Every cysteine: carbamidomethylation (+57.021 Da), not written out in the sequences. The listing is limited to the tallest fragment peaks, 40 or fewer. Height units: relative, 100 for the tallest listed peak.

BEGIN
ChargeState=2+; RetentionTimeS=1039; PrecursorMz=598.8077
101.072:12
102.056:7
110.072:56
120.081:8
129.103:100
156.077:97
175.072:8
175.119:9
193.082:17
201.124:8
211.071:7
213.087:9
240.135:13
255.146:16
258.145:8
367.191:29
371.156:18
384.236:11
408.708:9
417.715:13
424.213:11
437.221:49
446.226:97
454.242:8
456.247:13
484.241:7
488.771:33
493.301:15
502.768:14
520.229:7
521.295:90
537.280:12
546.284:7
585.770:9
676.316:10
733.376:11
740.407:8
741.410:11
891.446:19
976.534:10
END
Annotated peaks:
| m/z | ion |
|---|---|
| 101.072 | imm(Q) |
| 110.072 | imm(H) |
| 175.072 | y2-H2O |
| 193.082 | y2 |
| 201.124 | internal IS |
| 213.087 | internal PD |
| 240.135 | internal GIS-H2O |
| 258.145 | internal GIS |
| 367.191 | b6^2+ |
| 371.156 | internal PDTG |
| 384.236 | b3 |
| 408.708 | b7-H2O^2+ |
| 417.715 | b7^2+ |
| 437.221 | b8-H2O^2+ |
| 446.226 | b8^2+ |
| 484.241 | internal PDTGI |
| 493.301 | a4 |
| 502.768 | b9^2+ |
| 521.295 | b4 |
| 537.280 | b10-H2O^2+ |
| 546.284 | b10^2+ |
| 676.316 | y7 |
| 733.376 | b6 |
| 891.446 | b8 |
Match: RQVHPDTGISS (prob. 0.99)
PTMs: none; Chemical formula: C49H81N17O18; Calculated monoisotopic mass: 1195.5945 Da; Share of listed intensity explained: 60%; Backbone bonds with an ion: 7 of 10; Observed mass: 1195.601 Da

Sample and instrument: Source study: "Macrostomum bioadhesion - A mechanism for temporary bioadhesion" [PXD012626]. Source species: Macrostomum lignano. The sample: strain: DV1; material: tail tissue; extract: deglycosylated. Proteins were cut into peptides with Lys-N. For these measurements the instrument was Q Exactive and fragmentation was done by HCD.